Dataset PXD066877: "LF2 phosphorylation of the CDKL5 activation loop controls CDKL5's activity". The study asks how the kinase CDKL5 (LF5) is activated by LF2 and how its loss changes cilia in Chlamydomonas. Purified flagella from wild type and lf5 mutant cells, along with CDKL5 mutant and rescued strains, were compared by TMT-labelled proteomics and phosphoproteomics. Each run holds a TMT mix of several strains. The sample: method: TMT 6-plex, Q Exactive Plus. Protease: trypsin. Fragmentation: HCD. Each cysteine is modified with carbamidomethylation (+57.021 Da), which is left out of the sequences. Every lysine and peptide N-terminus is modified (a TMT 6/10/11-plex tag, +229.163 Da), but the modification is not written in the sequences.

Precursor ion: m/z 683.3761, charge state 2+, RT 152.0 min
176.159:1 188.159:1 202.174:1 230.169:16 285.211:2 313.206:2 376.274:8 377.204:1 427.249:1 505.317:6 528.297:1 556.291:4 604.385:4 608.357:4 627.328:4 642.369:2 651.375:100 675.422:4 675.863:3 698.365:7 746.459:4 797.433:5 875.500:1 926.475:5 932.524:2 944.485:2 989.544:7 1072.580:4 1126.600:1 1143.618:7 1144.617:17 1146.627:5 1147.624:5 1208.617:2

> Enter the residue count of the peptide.
9 residues in total.

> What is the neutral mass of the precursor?
The expression (m/z − 1.00728) × 2 evaluates to 1364.738 Da.

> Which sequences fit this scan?
M(+15.99)GGEAAVEK
Conf.: 99%

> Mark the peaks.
{"precursor-CH4SO²⁺": 651.375, "cleaved tag": 230.169, "y1": 376.274, "y8": 989.544, "b6-CH4SO": 698.365, "y2": 505.317, "b8-CH4SO": 926.475, "b7-CH4SO": 797.433, "b4-CH4SO": 556.291, "y4": 675.422, "y3": 604.385, "y5": 746.459, "b5-CH4SO": 627.328, "y7": 932.524, "b1": 377.204, "y6": 875.500, "b3-CH4SO": 427.249}

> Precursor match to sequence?
+0.1 ppm, based on a calculated m/z of 683.3760.

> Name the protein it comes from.
Putative truncated hemoglobin (THB1, A8JAR4), residues 15 to 23.

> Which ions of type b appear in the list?
b1.